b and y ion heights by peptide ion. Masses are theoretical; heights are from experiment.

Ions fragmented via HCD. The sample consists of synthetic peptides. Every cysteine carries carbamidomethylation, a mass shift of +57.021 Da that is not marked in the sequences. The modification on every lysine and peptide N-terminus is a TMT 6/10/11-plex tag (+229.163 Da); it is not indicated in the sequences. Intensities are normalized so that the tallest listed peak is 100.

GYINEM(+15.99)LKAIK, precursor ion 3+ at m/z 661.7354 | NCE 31
376.276 | 100 <y1+>
560.397 | 75 <y3+>
806.425 | 75 <b5+>
450.255 | 50 <b2+>
459.331 | 50 <y4++>
515.873 | 50 <y5++>
589.391 | 50 <y6++>
712.405 | 50 <b8++>
747.923 | 50 <b9++>
804.465 | 50 <b10++>
489.360 | 25 <y2+>
563.339 | 25 <b3+>
710.934 | 25 <y8++>

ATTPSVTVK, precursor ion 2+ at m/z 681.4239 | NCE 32
859.545 | 100 <y6+>
503.303 | 83 <b3+>
376.276 | 56 <y1+>
301.207 | 46 <b1+>
402.255 | 40 <b2+>
576.392 | 33 <y3+>
1061.640 | 27 <y8+>
960.593 | 17 <y7+>
786.456 | 16 <b6+>
887.504 | 15 <b7+>
986.572 | 13 <b8+>
475.344 | 12 <y2+>
675.460 | 8 <y4+>
687.387 | 8 <b5+>
762.492 | 8 <y5+>
430.276 | 4 <y6++>
480.800 | 2 <y7++>

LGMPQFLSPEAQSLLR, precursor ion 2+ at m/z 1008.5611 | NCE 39
400.276 | 100 <b2+>
531.316 | 79 <b3+>
1485.806 | 56 <y13+>
343.254 | 37 <b1+>
175.119 | 34 <y1+>
1000.542 | 29 <y9+>
687.415 | 28 <y6+>
913.510 | 28 <y8+>
903.496 | 22 <b6+>
756.428 | 20 <b5+>
1103.612 | 18 <b8+>
1260.695 | 16 <y11+>
1113.626 | 15 <y10+>
1016.580 | 14 <b7+>
401.287 | 13 <y3+>
1673.868 | 12 <y15+>
488.319 | 8 <y4+>
616.378 | 6 <y5+>
1388.753 | 6 <y12+>
1329.707 | 4 <b10+>
288.203 | 3 <y2+>
1616.846 | 3 <y14+>
628.369 | 2 <b4+>
816.457 | 2 <y7+>

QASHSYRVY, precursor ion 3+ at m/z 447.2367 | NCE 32
687.346 | 100 <y5+>
516.298 | 76 <b3+>
182.081 | 37 <y1+>
429.266 | 33 <b2+>
600.314 | 27 <y4+>
358.229 | 24 <b1+>
824.405 | 15 <y6+>
327.182 | 10 <b4++>
412.706 | 8 <y6++>
370.698 | 7 <b5++>
437.251 | 5 <y3+>
911.437 | 5 <y7+>
281.150 | 4 <y2+>
982.474 | 3 <y8+>

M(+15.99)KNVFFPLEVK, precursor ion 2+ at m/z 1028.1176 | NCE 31
814.524 | 100 <y5+>
376.276 | 89 <y1+>
475.344 | 67 <y2+>
961.592 | 39 <y6+>
1241.712 | 38 <b6+>
1108.660 | 35 <y7+>
604.387 | 29 <y3+>
840.018 | 22 <y10++>
1094.643 | 21 <b5+>
790.949 | 18 <b9++>
947.575 | 18 <b4+>
1580.891 | 17 <b9+>
1679.959 | 14 <b10+>
621.359 | 13 <b6++>
1321.772 | 12 <y9+>
848.506 | 10 <b3+>
1207.729 | 10 <y8+>
377.206 | 7 <b1+>
734.464 | 7 <b2+>
1679.030 | 6 <y10+>
726.428 | 5 <b8++>
1451.849 | 5 <b8+>
717.471 | 4 <y4+>
547.825 | 2 <b5++>

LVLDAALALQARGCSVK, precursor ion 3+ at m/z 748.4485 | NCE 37
343.254 | 100 <b1+>
812.508 | 84 <b6+>
670.434 | 78 <b4+>
787.456 | 67 <y13++>
442.323 | 62 <b2+>
376.276 | 48 <y1+>
779.428 | 46 <y5+>
741.471 | 43 <b5+>
951.046 | 38 <y16++>
901.511 | 35 <y15++>
996.629 | 29 <b8+>
925.592 | 28 <b7+>
844.969 | 22 <y14++>
555.407 | 21 <b3+>
562.376 | 17 <y3+>
1318.746 | 15 <y10+>
475.344 | 13 <y2+>
751.937 | 11 <y12++>
1431.830 | 10 <y11+>
722.407 | 9 <y4+>
1247.709 | 9 <y9+>
1573.905 | 9 <y13+>
1688.932 | 9 <y14+>
1502.867 | 8 <y12+>
716.419 | 7 <y11++>
732.959 | 7 <b12++>
1134.625 | 7 <y8+>
659.877 | 6 <y10++>
885.001 | 6 <b15++>
1109.713 | 6 <b9+>
503.787 | 5 <y7++>
567.816 | 5 <y8++>
624.358 | 5 <y9++>
1802.016 | 5 <y15+>
934.535 | 4 <b16++>
935.529 | 4 <y6+>
1006.567 | 4 <y7+>
468.268 | 2 <y6++>
1237.772 | 2 <b10+>
1308.809 | 2 <b11+>

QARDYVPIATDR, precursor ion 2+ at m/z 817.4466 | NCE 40
175.119 | 100 <y1+>
934.499 | 43 <y8+>
530.293 | 26 <b7++>
672.367 | 20 <y6+>
1459.774 | 19 <b11+>
358.229 | 18 <b1+>
700.394 | 15 <b4+>
962.526 | 15 <b6+>
481.766 | 9 <b6++>
622.353 | 9 <b9++>
863.457 | 9 <b5+>
290.146 | 8 <y2+>
462.231 | 8 <y4+>
586.835 | 8 <b8++>
1049.526 | 8 <y9+>
429.266 | 7 <b2+>
585.367 | 7 <b3+>
730.391 | 5 <b11++>
771.436 | 5 <y7+>
391.194 | 4 <y3+>

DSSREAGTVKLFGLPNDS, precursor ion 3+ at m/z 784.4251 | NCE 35
432.173 | 100 <y4+>
904.009 | 100 <b13++>
960.551 | 67 <b14++>
875.499 | 33 <b12++>
745.422 | 32 <b10++>
801.964 | 21 <b11++>
345.197 | 16 <b1+>
335.120 | 11 <y3+>
338.185 | 8 <b4++>
1004.039 | 8 <y17++>
221.077 | 7 <y2+>
774.435 | 7 <y13++>
1066.099 | 7 <b16++>
402.706 | 5 <b5++>
466.735 | 4 <b7++>
517.259 | 4 <b8++>
545.257 | 4 <y5+>
566.793 | 4 <b9++>
1132.580 | 4 <b9+>
106.050 | 3 <y1+>
438.225 | 3 <b6++>

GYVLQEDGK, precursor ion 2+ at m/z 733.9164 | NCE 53
287.192 | 100 <b1+>
450.255 | 64 <b2+>
549.323 | 17 <b3+>
433.297 | 16 <y2+>
548.324 | 5 <y3+>
376.276 | 4 <y1+>
662.407 | 3 <b4+>

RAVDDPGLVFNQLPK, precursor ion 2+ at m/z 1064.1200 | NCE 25
786.431 | 100 <b5+>
1341.809 | 74 <y10+>
671.404 | 24 <b4+>
473.328 | 20 <y2+>
1456.836 | 13 <y11+>
1654.911 | 7 <b13+>
376.276 | 3 <y1+>
586.413 | 3 <y3+>
714.471 | 3 <y4+>
827.959 | 3 <b13++>
975.582 | 3 <y6+>
876.486 | 2 <b14++>
1053.589 | 2 <b8+>
1152.657 | 2 <b9+>
556.377 | 1 <b3+>
771.417 | 1 <b12++>
1074.651 | 1 <y7+>
1413.769 | 1 <b11+>
1541.827 | 1 <b12+>